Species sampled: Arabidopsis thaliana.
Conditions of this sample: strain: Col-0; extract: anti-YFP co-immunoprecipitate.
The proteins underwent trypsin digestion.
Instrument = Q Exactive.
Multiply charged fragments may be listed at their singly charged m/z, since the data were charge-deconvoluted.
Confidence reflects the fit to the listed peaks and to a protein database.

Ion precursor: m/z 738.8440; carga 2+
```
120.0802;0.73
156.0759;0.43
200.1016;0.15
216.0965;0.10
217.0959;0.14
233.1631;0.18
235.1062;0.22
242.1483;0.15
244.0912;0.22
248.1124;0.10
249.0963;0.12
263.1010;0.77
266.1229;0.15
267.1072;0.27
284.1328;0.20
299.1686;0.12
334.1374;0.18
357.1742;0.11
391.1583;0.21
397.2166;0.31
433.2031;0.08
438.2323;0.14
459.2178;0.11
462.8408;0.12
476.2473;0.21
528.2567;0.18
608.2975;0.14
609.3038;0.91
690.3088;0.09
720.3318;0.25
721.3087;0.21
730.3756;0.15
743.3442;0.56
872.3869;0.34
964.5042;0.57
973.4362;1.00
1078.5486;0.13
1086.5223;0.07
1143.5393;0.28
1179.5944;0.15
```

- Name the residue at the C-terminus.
  That is histidine (H).

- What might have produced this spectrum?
  FDAGLTESQMIQH (confident)

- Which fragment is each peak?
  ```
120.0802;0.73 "imm(F)"
156.0759;0.43 "y1"
200.1016;0.15 "none"
216.0965;0.10 "internal-SQ"
217.0959;0.14 "none"
233.1631;0.18 "none"
235.1062;0.22 "a2"
242.1483;0.15 "internal-IQ"
244.0912;0.22 "internal-DAG"
248.1124;0.10 "none"
249.0963;0.12 "none"
263.1010;0.77 "b2"
266.1229;0.15 "y2-H2O"
267.1072;0.27 "y2-NH3"
284.1328;0.20 "y2"
299.1686;0.12 "none"
334.1374;0.18 "b3"
357.1742;0.11 "internal-DAGL"
391.1583;0.21 "b4"
397.2166;0.31 "y3"
433.2031;0.08 "none"
438.2323;0.14 "none"
459.2178;0.11 "none"
462.8408;0.12 "none"
476.2473;0.21 "none"
528.2567;0.18 "y4"
608.2975;0.14 "none"
609.3038;0.91 "none"
690.3088;0.09 "none"
720.3318;0.25 "none"
721.3087;0.21 "none"
730.3756;0.15 "none"
743.3442;0.56 "y6"
872.3869;0.34 "y7"
964.5042;0.57 "none"
973.4362;1.00 "y8"
1078.5486;0.13 "none"
1086.5223;0.07 "y9"
1143.5393;0.28 "y10"
1179.5944;0.15 "none"
```

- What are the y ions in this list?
  y1, y2, y3, y4, y6, y7, y8, y9 and y10.